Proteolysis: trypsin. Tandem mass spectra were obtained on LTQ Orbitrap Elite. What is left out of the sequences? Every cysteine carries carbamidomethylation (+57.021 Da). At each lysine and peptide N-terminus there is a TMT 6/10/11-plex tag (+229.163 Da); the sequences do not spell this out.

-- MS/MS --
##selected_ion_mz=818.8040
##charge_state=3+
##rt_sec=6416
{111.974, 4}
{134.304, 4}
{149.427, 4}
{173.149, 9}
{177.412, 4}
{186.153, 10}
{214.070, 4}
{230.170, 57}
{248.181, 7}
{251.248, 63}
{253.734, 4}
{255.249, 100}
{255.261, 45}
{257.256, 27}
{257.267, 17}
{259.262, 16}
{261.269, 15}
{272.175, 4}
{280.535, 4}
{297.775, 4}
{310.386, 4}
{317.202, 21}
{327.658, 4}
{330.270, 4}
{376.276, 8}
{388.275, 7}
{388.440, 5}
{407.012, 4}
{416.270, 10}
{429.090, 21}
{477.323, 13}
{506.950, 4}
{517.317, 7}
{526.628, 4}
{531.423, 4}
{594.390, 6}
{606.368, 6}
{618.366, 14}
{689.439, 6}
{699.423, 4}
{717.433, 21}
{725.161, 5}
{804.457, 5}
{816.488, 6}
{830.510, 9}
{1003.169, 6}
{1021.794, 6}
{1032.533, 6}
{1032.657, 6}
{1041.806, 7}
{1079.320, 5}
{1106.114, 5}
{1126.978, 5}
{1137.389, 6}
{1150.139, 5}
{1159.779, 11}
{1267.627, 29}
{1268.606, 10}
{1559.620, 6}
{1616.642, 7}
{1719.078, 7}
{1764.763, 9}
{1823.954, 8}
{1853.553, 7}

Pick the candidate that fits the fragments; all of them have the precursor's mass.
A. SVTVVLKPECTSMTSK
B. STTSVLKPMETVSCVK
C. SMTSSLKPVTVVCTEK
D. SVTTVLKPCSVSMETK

D

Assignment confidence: near certain
Interpreted peaks: tag ion = 230.17, b1 = 317.20, y1 = 376.28, a2 = 388.28, b2 = 416.27, y2 = 477.32, b3 = 517.32, b7++ = 594.39, y3 = 606.37, b4 = 618.37, a5 = 689.44, b5-H2O = 699.42, b5 = 717.43, b6 = 830.51, y9 = 1267.63